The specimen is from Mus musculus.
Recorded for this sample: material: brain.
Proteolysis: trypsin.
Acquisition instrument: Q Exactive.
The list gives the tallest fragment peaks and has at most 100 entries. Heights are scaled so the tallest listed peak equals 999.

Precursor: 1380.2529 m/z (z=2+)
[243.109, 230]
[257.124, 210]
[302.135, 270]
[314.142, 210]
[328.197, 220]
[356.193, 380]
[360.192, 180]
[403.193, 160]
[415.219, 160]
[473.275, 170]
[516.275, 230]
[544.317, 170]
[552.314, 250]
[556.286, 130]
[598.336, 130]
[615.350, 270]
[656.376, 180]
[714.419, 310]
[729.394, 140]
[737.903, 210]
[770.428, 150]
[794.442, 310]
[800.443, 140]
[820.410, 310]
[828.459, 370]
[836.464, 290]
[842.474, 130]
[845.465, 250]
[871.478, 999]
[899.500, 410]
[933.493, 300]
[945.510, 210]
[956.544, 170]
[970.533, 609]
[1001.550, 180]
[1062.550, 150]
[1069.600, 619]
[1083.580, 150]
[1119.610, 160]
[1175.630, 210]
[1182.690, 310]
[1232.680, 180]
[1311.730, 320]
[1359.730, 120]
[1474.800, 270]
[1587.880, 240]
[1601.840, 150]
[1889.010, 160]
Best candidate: VGAGAPVYLAAVLEYLTAEILELAGNAA - fairly confident, 90%
Modified residues: none
Formula: C127H203N29O39
Mass error: +4.3 ppm
Cleavages seen: 13 of 27
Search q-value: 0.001
Measured neutral mass: 2758.491 Da
Order taken from the database: V1-A5, P6-V7, Y8-L9, T17-E19, I20-E22, A24-A28
Annotation:
* 871.48 = y9
* 1069.60 = b12
* 970.53 = b11
* 899.50 = b10
* 356.19 = b5
* 828.46 = b9
* 1311.73 = b14
* 1182.69 = b13
* 302.14 = internal TAE
* 615.35 = internal PVYLAA
* 1474.80 = b15
* 552.31 = b7
* 1587.88 = b16
* 243.11 = internal AGN
* 516.28 = y6
* 328.20 = a5
* 257.12 = y3-H2O
* 360.19 = internal PVY
* 473.28 = internal PVYL
* 544.32 = internal PVYLA
* 403.19 = y5
* 415.22 = internal LTAE
* 1889.01 = b19